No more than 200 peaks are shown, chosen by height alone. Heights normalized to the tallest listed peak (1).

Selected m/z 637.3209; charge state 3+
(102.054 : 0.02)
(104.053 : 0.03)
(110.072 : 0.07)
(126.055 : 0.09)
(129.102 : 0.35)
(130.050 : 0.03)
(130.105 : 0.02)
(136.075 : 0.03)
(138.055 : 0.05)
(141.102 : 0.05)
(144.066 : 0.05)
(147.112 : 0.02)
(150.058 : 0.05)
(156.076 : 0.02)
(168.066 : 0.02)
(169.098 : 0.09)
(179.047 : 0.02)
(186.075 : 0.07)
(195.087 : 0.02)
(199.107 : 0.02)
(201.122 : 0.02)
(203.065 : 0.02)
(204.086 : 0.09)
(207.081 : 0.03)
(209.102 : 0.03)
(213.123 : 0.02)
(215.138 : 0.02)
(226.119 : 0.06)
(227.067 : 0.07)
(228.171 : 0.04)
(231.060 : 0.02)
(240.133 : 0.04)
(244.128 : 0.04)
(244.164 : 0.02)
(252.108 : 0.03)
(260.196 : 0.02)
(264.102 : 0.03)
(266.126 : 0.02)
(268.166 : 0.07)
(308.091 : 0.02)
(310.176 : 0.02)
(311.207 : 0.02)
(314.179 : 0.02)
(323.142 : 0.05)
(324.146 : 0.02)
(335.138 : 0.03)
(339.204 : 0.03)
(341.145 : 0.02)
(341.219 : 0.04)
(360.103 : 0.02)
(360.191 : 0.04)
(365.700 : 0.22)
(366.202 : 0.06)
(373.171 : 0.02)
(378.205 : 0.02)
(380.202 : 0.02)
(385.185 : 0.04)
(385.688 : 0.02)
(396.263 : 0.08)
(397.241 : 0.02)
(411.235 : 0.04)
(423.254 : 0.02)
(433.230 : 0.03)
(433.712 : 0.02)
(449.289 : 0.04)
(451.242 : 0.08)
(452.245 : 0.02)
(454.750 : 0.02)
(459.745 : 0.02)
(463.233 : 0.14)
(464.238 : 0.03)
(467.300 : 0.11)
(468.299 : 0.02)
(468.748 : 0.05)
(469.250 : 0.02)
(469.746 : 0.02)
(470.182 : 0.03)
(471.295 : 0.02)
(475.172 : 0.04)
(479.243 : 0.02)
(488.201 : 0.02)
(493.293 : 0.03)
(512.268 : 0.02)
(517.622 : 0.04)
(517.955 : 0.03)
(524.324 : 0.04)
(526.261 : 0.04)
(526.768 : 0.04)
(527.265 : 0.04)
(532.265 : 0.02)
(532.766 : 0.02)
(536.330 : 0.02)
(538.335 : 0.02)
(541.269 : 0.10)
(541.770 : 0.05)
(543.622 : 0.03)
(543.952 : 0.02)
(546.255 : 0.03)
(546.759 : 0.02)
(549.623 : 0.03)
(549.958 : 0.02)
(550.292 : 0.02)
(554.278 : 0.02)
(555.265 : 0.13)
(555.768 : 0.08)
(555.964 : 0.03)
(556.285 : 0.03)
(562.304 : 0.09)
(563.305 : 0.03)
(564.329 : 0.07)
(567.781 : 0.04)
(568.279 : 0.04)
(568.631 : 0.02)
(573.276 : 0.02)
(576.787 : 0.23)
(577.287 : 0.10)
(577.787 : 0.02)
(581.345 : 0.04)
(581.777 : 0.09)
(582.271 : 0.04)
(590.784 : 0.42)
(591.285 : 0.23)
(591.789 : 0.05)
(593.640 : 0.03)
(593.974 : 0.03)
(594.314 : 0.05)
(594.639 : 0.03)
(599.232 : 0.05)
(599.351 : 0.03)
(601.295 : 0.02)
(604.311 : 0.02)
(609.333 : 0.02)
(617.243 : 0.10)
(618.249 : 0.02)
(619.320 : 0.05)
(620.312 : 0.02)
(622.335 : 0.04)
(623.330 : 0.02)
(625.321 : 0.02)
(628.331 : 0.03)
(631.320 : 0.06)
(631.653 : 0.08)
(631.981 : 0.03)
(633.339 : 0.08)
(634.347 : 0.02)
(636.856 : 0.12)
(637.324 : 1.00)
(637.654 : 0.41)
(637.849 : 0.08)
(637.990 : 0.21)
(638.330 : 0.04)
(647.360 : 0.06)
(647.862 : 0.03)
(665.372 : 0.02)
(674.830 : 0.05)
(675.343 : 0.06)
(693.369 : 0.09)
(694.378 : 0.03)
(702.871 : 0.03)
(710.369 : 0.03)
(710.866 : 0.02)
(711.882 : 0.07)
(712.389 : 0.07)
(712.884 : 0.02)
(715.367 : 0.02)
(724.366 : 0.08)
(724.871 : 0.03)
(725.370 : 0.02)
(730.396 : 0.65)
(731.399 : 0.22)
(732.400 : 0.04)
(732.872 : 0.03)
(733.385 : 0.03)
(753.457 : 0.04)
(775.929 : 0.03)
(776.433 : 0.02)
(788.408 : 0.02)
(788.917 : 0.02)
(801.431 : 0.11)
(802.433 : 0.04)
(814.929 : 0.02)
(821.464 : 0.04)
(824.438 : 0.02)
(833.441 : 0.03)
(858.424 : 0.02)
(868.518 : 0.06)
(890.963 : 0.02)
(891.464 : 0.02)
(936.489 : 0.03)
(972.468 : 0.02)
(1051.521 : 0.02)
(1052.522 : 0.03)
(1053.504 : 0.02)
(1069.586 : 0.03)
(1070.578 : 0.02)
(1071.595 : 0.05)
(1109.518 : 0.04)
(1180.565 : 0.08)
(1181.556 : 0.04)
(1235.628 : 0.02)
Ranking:
1. [Acetyl]-SDDKELKGGHAPAVKAGGM	firm
Modified residues: acetylation on the N-terminus | Chemical formula: C80H132N24O28S | Theoretical neutral mass: 1908.9364 Da | Matched intensity: 63% | Bond coverage: 16 of 18 | From protein: Death-associated protein 1 (LOC103518836, A0A1S3DJB6) | Residues: 2-20 | Organism: Diaphorina citri
Peaks accounted for:
637.324: p+++
730.396: y8
590.784: b11++
637.654: p+++ isotope
591.285: b11++ isotope
731.399: y8 isotope
365.700: y8++
637.990: p+++ 2nd isotope
463.233: y5
555.265: b10++
801.431: y9
467.300: int(PAVKA)
617.243: b5
169.098: int(AP)
562.304: y6
581.777: b11-H2O++
633.339: y7
724.366: b14++
631.653: p-NH3+++
1180.565: b11
396.263: int(PAVK)
555.768: b10++ isotope
110.072: imm. H
268.166: int(PAV)
227.067: b2-H2O
711.882: y15++
712.389: y15++ isotope
631.320: p-H2O+++
366.202: y8++ isotope
647.360: y14++
591.789: b11++ 2nd isotope
674.830: b13++
150.058: y1
141.102: int(AP-CO)
599.232: b5-H2O
526.768: y12++
582.271: b11-NH3++
802.433: y9 isotope
240.133: int(APA)
228.171: int(VK)
638.330: p+++ 3rd isotope
732.400: y8 2nd isotope
244.128: int(DK)
527.265: y12++ isotope
1109.518: b10
517.622: y16+++
207.081: y2
724.871: b14++ isotope
546.255: b10-H2O++
1052.522: y12
702.871: y15-H2O++
555.964: y17+++
563.305: y6 isotope
130.050: b1
647.862: y14++ isotope
252.108: int(GGH)
339.204: int(APAV)
464.238: y5 isotope
775.929: y16++
104.053: imm. M
264.102: y3
209.102: int(HA)
335.138: y4
833.441: y17++
517.955: y16+++ isotope
788.408: b15++
972.468: b9
266.126: int(GHA)
488.201: b4
546.759: b10-H2O++ isotope
380.202: int(KGGH)
890.963: y18++
776.433: y16++ isotope
469.746: y10++
231.060: int(DD)
788.917: b15++ isotope
634.347: y7 isotope
195.087: int(GH)
618.249: b5 isotope
373.171: int(DKE)
715.367: b14-H2O++
725.370: b14++ 2nd isotope
712.884: y15++ 2nd isotope
891.464: y18++ isotope
824.438: y17-H2O++
102.054: a1
360.103: b3
814.929: b16-H2O++
468.299: int(PAVKA) isotope
203.065: int(DD-CO)
858.424: b7

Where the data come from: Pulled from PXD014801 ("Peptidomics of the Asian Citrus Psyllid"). Taxonomy: Diaphorina citri. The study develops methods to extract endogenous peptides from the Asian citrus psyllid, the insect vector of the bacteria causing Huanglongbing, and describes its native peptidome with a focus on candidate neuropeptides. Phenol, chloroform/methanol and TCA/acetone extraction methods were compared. Note that the peptides were measured with no protease digestion. Acquired on Orbitrap Fusion Lumos.